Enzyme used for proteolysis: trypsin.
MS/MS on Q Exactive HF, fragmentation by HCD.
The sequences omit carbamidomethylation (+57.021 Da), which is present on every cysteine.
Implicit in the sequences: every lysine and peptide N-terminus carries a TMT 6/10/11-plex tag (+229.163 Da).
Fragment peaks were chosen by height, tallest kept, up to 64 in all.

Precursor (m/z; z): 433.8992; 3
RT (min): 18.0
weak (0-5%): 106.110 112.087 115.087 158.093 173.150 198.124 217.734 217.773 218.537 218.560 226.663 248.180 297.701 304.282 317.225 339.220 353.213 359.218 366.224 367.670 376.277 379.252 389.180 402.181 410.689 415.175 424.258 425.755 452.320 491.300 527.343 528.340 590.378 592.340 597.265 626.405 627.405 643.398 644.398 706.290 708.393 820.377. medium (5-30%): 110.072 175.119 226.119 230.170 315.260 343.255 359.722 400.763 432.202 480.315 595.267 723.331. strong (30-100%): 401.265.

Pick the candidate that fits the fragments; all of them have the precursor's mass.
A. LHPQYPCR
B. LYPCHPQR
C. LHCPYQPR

It's A: LHPQYPCR.

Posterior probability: 99%
Fragment annotation: y1 +R = 175.119, y3 +PC = 432.202, y4 +Y = 595.267, y5 +Q = 723.331, y6 +P = 820.377, y6 2+ = 410.689, b1 +L = 343.255, b2 +H = 480.315, b4 2+ +PQ = 353.213, y1-NH3 = 158.093, y3-NH3 = 415.175, y6-NH3 2+ = 402.181, a1 = 315.260, a2 = 452.320, PQY internal = 389.180, H immonium = 110.072, R-NH3 immonium = 112.087, tag ion = 230.170